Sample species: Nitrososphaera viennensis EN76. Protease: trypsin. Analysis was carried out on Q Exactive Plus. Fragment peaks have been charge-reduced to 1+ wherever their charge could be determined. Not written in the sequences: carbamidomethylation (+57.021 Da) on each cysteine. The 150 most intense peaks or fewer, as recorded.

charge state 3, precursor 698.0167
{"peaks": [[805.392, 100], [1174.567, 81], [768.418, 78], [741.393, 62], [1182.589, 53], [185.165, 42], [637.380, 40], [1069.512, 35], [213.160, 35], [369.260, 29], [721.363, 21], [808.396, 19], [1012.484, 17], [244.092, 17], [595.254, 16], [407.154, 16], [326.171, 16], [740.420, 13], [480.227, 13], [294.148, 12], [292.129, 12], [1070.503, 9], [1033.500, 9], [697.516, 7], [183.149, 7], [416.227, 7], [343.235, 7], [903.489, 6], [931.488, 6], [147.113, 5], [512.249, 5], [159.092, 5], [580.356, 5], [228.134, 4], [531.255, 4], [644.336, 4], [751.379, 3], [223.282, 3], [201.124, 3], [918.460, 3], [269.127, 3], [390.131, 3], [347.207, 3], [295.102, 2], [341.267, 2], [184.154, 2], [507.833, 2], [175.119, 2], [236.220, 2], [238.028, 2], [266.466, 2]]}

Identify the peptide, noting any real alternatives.
RVLPNGMYQDIPIDWM(+15.99)K, 0.99

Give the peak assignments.
y1: 147.113
imm(W): 159.092
int(VL-CO): 185.165
int(VL): 213.160
int(QD): 244.092
int(PNG): 269.127
int(YQ): 292.129
y2: 294.148
int(DIP): 326.171
a3: 341.267
b3: 369.260
int(YQD): 407.154
y3-CH4SO: 416.227
y3: 480.227
int(PIDW): 512.249
y4-CH4SO: 531.255
b5: 580.356
y4: 595.254
b6: 637.380
b11++: 644.336
a7: 740.420
y6-CH4SO: 741.393
b7: 768.418
y6: 805.392
a8: 903.489
b8: 931.488
y8: 1033.500
b10: 1174.567